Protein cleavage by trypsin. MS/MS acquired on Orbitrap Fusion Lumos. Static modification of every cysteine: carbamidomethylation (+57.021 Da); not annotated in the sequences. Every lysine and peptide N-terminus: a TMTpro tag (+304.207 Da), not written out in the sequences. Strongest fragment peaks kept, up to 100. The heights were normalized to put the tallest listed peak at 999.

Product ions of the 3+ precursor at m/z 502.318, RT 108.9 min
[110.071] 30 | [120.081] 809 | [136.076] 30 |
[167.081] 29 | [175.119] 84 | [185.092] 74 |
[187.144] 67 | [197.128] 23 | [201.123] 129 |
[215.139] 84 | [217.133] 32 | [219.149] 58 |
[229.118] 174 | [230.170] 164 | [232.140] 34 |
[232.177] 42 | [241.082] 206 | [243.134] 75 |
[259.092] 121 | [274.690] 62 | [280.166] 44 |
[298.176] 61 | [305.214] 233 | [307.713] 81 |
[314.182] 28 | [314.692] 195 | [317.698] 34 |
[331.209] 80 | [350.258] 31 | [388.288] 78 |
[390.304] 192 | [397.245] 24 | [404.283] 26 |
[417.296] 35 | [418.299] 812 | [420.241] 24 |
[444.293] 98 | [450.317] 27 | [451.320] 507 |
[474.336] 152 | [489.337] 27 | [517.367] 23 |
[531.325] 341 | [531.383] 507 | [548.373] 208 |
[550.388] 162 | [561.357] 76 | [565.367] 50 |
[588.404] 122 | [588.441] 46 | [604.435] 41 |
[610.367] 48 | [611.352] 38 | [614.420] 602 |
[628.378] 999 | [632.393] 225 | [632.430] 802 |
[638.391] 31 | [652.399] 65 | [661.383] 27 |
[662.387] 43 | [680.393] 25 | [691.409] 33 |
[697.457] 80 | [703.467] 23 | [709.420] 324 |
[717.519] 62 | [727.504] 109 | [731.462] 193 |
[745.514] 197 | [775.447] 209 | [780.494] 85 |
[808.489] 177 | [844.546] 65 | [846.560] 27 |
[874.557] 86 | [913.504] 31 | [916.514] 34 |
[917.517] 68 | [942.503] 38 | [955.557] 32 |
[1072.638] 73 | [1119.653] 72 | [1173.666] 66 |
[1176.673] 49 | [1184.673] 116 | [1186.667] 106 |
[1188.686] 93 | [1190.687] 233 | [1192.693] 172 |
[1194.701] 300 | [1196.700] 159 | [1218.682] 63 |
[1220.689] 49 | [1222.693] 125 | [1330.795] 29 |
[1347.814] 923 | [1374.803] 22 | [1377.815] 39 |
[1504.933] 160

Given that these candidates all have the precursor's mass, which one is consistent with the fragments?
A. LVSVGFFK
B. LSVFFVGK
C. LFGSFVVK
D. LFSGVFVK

Answer: D (LFSGVFVK). Ion types: b and y; matched: 4 for A, 2 for B, 6 for C and 9 for D.

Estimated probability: 0.99
Marked peaks: imm F (120.081), cleaved tag (305.214), a1 (390.304), b1 (418.299), y1 (451.320), y2 (550.388), b2 (565.367), b3 (652.399), b4-H2O (691.409), y3 (697.457), b4 (709.420), a5 (780.494), b5 (808.489), b6 (955.557), p (1504.933)